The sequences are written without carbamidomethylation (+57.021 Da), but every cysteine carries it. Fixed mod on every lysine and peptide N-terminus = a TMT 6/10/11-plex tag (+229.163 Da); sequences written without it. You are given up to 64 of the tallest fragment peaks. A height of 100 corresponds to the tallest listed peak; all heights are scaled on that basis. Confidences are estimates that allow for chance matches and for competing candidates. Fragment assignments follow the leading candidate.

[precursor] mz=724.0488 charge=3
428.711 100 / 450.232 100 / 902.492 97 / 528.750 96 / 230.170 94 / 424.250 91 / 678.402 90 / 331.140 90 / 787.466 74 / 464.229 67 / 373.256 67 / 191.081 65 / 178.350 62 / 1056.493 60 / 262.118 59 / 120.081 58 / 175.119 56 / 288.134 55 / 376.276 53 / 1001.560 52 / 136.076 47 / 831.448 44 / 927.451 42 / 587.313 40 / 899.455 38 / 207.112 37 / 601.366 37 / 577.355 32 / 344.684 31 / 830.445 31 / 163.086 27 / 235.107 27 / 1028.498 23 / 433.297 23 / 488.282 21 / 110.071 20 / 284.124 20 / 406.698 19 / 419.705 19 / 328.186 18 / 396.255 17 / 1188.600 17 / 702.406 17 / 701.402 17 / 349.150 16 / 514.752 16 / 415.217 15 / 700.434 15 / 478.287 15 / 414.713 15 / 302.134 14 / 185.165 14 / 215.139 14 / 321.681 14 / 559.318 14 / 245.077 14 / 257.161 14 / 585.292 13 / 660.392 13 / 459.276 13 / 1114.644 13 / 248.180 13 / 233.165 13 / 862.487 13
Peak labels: y1 +R (175.119); y3 +VV (373.256); y4 +D (488.282); y5 +L (601.366); y6 +V (700.434); y7 +S (787.466); y8 +D (902.492); y9 +V (1001.560); y10 +L (1114.644); b2 +GH (424.250); b3 +Y (587.313); b4²⁺ +T (344.684); b6²⁺ +E[Dehydrated]G (428.711); b7 +A (927.451); b7²⁺ (464.229); b8 +E (1056.493); b8²⁺ (528.750); b9²⁺ +L (585.292); y2-NH3 (257.161); b6-H2O²⁺ (419.705); a2 (396.255); a3 (559.318); a7 (899.455); a8 (1028.498); VDS-H2O internal (284.124); VDS internal (302.134); LVD internal (328.186); LVDS internal (415.217); immonium H (110.071); immonium Y (136.076); tag ion (230.170)
What it could be:
1) GHYTE[Dehydrated]GAELVDSVLDVVR, probability 0.70
2) GHYT[Dehydrated]EGAELVDSVLDVVR, probability 0.20

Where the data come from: The study's record names Homo sapiens and Mus musculus. Recorded for this sample: material: patient-derived xenograft tumor; clinical group: ER-positive breast cancer; fraction: 04. Proteins were proteolysed with trypsin. Precursors were fragmented using HCD; instrument: LTQ Orbitrap.